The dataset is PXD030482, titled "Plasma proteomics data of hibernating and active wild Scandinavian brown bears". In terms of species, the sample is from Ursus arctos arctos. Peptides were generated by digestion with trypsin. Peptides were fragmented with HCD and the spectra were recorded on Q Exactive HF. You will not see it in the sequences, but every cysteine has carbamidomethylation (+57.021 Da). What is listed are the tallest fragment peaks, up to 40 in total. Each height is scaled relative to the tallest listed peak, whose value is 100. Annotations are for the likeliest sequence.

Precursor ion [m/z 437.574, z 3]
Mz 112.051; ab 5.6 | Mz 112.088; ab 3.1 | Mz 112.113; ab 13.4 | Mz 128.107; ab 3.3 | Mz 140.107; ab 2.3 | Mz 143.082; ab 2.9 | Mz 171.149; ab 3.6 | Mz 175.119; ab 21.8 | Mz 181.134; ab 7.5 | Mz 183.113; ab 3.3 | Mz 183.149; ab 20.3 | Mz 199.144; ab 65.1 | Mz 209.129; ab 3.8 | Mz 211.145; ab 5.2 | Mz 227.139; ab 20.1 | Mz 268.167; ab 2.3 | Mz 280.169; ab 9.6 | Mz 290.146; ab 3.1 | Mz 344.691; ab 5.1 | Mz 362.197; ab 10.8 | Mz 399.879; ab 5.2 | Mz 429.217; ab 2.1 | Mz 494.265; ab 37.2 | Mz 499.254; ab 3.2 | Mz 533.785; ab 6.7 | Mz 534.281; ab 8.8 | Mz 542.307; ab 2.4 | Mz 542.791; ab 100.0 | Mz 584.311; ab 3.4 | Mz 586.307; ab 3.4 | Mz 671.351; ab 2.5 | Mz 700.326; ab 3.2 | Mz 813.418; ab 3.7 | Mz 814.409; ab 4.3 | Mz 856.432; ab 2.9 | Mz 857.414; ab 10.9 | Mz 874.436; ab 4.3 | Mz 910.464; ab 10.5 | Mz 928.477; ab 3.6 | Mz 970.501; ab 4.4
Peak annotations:
112.088: R-NH3 immonium
112.113: a1
140.107: b1
175.119: y1
183.149: internal PL-CO
199.144: a2
209.129: b2-H2O
211.145: internal PL
227.139: b2
268.167: internal PLG
280.169: y4^2+
290.146: y2
344.691: y5^2+
362.197: y9^3+
429.217: y3-NH3
494.265: y8^2+
533.785: y9-H2O^2+
534.281: y9-NH3^2+
542.307: y4-NH3
542.791: y9^2+
586.307: y10^2+
671.351: y5-NH3
856.432: y7-H2O
857.414: y7-NH3
874.436: y7
970.501: y8-NH3
Leading candidate: [Delta:H(2)C(2)]-LSPLGEELRDR
Probability correct: 85%
Next best: another sequence or form (15%)
Backbone bonds with an ion: 8 of 10
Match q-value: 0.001
Order not fixed by the main ion series: G5-E6, L8-R9